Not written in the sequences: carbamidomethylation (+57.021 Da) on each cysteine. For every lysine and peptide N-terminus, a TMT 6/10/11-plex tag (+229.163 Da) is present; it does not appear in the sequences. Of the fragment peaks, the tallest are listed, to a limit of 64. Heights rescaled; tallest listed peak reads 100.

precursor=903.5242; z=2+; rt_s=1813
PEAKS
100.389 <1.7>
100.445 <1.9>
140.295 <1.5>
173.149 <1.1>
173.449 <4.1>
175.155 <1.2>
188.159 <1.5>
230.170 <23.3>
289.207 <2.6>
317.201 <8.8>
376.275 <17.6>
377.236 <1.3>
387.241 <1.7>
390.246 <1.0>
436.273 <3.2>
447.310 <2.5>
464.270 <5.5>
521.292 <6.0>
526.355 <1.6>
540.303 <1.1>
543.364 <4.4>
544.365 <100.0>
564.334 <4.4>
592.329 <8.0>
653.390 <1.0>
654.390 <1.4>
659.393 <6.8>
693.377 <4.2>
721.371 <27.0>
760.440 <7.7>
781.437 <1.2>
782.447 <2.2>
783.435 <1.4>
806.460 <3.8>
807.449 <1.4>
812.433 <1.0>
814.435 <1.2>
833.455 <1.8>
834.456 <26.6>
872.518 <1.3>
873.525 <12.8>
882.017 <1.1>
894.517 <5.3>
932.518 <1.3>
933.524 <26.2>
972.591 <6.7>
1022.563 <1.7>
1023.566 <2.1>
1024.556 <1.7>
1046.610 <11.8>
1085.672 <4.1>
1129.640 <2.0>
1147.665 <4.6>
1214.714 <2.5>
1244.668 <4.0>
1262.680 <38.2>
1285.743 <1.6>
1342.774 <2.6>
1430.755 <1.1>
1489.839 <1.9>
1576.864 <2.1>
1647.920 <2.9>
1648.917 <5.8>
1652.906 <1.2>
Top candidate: SFGAELVLTDPAK - 0.99
Formula: C77[13C]8H138N16[15N]2O24; Theoretical neutral mass: 1805.0340 Da; Precursor error: -0.1 ppm; Residues the ladder does not order: none
Interpreted peaks: 230.17 is intact tag | 289.21 is a1 | 317.20 is b1 | 376.28 is y1 | 436.27 is a2 | 447.31 is y2 | 464.27 is b2 | 521.29 is b3 | 526.36 is y3-H2O | 544.37 is y3 | 564.33 is a4 | 592.33 is b4 | 659.39 is y4 | 693.38 is a5 | 721.37 is b5 | 760.44 is y5 | 806.46 is a6 | 834.46 is b6 | 873.53 is y6 | 894.52 is precursor-H2O++ | 933.52 is b7 | 972.59 is y7 | 1046.61 is b8 | 1085.67 is y8 | 1129.64 is b9-H2O | 1147.67 is b9 | 1214.71 is y9 | 1244.67 is b10-H2O | 1262.68 is b10 | 1285.74 is y10 | 1342.77 is y11 | 1430.76 is b12 | 1489.84 is y12

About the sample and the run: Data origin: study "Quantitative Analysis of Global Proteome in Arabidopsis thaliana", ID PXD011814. Species sampled: Arabidopsis thaliana. Experimental condition: material: seedling. Enzyme: trypsin. Data were collected with HCD fragmentation on Q Exactive.